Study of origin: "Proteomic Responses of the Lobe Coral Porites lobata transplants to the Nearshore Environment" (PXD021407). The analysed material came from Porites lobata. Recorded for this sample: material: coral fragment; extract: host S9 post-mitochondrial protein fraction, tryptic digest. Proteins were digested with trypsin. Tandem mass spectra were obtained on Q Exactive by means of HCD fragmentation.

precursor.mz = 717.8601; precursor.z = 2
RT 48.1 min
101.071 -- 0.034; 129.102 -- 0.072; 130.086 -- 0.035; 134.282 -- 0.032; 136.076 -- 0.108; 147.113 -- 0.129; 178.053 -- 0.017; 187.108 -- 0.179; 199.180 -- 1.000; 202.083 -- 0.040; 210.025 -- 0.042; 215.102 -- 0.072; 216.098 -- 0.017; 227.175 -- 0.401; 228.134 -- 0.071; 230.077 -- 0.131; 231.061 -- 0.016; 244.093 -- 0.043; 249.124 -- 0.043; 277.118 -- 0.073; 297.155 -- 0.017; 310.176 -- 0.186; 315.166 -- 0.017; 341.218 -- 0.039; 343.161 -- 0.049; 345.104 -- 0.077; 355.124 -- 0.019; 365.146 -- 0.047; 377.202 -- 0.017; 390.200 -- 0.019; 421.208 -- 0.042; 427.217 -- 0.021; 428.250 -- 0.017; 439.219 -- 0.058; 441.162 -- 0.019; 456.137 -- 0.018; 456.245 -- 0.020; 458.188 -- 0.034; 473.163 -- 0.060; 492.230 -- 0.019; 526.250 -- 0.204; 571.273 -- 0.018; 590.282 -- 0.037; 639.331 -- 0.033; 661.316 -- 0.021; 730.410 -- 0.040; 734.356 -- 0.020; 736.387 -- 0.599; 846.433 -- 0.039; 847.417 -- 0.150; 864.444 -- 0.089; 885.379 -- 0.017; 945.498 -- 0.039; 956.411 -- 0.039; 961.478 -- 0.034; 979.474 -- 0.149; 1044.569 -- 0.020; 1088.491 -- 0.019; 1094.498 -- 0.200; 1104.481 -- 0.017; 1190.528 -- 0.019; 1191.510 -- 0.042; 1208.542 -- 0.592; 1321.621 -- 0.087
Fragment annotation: y1 +K at 147.11; y2 +Y at 310.18; y3 +E at 439.22; y4 +S at 526.25; y5 +L at 639.33; y6 +P at 736.39; y7 +Q at 864.44; y8 +D at 979.47; y9 +D at 1094.50; y10 +N at 1208.54; y11 +L at 1321.62; y11^2+ at 661.32; b2 +IL at 227.18; b3 +N at 341.22; b4 +D at 456.25; b5 +D at 571.27; y1-18 at 129.10; y1-17 at 130.09; y3-18 at 421.21; y7-18 at 846.43; y7-17 at 847.42; y10-18 at 1190.53; y10-17 at 1191.51; a2 at 199.18; a4 at 428.25; int ND-28 at 202.08; int DQ-28 at 216.10; int LN at 228.13; int ND at 230.08; int DD at 231.06; int DQ at 244.09; int LND at 343.16; int NDD at 345.10; int PLSE at 427.22; int LNDD at 458.19; int NDDQ at 473.16; int PLSEY at 590.28; Q immonium at 101.07; Y immonium at 136.08
Top hit: ILNDDQPLSEYK
Reliability: confident
Modifications: none; Molecular formula: C63H99N15O23; Monoisotopic mass: 1433.7038 Da; Intensity explained: 85%; Bonds covered: 11 of 11